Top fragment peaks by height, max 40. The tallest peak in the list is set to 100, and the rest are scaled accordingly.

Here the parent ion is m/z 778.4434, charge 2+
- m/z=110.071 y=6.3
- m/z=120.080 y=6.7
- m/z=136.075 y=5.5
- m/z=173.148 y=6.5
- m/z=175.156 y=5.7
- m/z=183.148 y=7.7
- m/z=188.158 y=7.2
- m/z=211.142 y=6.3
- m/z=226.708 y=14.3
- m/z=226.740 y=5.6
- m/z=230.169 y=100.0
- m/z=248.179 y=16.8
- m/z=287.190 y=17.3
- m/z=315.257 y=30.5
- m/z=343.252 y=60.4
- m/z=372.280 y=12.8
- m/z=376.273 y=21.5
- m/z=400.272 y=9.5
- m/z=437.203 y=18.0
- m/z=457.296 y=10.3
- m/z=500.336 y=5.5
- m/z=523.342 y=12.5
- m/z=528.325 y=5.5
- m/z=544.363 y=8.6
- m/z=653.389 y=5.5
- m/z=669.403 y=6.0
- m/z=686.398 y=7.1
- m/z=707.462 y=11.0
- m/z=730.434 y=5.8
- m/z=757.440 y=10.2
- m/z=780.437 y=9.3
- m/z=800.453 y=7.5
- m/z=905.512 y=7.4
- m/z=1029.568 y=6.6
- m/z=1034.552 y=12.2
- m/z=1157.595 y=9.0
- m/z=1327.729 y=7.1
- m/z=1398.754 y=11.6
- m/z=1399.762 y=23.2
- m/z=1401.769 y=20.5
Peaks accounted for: {"y1+ +K(+229.16)": 376.273, "y2+ +F": 523.342, "b1+ +(+229.16)-G": 287.190, "b2+ +I": 400.272, "b3+ +G": 457.296, "b4+ +A": 528.325, "b6+ +GT": 686.398, "b7+ +A": 757.440, "a2+": 372.280, "a4+": 500.336, "imm F": 120.080, "cleaved tag": 230.169}
Suggested sequence: (+229.16)-GIGAGTAFEFK(+229.16)
Conf.: near certain
Alternative assignments: -
Molecular formula: C67[13C]8H116N14[15N]2O19
Calculated mass: 1554.8812 Da
Mass error: -5.7 ppm
Intensity explained: 39%
Bond coverage: 8 of 10
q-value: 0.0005
Specificity: one end was not made by the enzyme

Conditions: Sample species: Arabidopsis thaliana. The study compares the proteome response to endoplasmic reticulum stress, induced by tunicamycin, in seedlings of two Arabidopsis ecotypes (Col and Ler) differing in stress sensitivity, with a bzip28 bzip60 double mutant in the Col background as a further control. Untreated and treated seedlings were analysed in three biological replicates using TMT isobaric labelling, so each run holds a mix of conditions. The sample: material: whole seedlings. Proteolysis was carried out with trypsin. The instrument in this experiment was Q Exactive; ions were fragmented by HCD.